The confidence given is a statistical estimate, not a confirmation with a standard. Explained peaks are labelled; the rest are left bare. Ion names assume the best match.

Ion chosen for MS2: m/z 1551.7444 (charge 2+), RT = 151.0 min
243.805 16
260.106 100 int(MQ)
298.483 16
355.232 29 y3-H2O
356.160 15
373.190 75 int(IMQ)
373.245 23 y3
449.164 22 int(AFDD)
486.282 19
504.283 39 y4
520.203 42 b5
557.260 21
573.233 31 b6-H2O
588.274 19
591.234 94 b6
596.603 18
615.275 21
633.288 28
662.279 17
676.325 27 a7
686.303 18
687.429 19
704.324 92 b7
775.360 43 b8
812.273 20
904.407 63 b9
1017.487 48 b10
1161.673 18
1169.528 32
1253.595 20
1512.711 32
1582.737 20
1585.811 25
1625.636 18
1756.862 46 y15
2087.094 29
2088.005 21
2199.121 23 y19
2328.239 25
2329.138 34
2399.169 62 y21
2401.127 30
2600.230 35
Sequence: AAFDDAIAELDTLSEESYKDSTLIMQLL
Estimated probability: 0.90
Mods: none | Formula: C136H216N30O50S | Monoisotopic mass: 3101.5002 Da | Bonds covered: 9 of 27 | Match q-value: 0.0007 | Measured neutral mass: 3101.474 Da

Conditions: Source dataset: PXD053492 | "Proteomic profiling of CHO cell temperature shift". Organism: Cricetulus griseus. Sample details: strain: CHO-K1 (monoclonal antibody producing); material: cells; medium: SFM-II; treatment: 37 °C (no shift). Peptides were produced with trypsin as the protease. Which instrument and fragmentation? Orbitrap Eclipse and HCD.